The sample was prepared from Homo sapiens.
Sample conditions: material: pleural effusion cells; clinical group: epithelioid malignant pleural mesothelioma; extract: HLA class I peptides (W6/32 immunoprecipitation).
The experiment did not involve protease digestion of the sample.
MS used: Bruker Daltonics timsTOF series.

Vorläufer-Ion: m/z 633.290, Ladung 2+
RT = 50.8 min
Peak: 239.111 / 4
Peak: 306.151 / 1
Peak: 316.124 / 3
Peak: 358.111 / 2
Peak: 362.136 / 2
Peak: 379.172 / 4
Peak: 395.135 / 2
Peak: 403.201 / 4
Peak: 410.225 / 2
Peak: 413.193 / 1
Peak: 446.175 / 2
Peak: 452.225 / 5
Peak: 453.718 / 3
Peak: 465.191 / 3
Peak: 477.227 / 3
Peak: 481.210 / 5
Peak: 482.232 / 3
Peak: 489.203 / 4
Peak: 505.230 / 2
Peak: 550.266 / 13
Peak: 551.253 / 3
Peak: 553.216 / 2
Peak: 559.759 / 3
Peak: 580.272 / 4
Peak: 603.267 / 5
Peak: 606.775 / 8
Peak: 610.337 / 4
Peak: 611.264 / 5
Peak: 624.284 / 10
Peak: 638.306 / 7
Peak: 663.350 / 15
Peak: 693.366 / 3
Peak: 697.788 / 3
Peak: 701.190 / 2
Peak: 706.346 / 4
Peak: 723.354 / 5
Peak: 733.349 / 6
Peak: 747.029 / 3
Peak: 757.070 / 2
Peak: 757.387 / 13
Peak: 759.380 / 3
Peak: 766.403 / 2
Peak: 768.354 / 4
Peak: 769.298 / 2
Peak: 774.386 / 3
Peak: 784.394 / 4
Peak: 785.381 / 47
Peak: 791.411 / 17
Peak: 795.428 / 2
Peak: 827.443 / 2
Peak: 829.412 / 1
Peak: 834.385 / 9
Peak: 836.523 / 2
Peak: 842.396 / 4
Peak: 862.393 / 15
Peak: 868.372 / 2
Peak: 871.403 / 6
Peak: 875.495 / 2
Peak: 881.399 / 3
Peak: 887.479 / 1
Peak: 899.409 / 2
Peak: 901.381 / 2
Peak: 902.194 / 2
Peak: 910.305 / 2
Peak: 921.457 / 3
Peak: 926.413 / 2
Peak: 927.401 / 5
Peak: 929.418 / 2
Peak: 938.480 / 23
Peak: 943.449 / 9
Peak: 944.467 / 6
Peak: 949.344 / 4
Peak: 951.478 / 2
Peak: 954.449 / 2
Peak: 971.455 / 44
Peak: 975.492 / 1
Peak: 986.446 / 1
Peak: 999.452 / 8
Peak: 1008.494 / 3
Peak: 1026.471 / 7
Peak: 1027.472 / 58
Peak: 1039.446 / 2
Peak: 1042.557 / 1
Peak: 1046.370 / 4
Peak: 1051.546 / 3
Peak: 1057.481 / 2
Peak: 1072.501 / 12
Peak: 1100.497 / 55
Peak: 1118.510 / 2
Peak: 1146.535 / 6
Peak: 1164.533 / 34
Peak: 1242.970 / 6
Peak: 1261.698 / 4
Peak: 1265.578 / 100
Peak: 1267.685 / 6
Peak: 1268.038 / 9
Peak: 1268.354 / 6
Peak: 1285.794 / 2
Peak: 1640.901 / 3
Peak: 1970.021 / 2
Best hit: THGRWFWEF
Est. probability: 99%
Modifications: none
Molecular formula: C63H76N16O13
Theoretical neutral mass: 1264.5778 Da
Share of listed intensity explained: 57%
Cleavages seen: 7 of 8
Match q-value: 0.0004
Peak annotations: y3 (481.210); y7 (1027.472); y8 (1164.533); b2 (239.111); b4 (452.225); b5 (638.306); b6 (785.381); b7 (971.455); b8 (1100.497); y7-H2O++ (505.230); y8-H2O (1146.535); b6-NH3 (768.354); b7-NH3 (954.449); b7-H2O++ (477.227); a6 (757.387); a7 (943.449); a8 (1072.501); p-H2O++ (624.284); p (1265.578); a7 13C (944.467)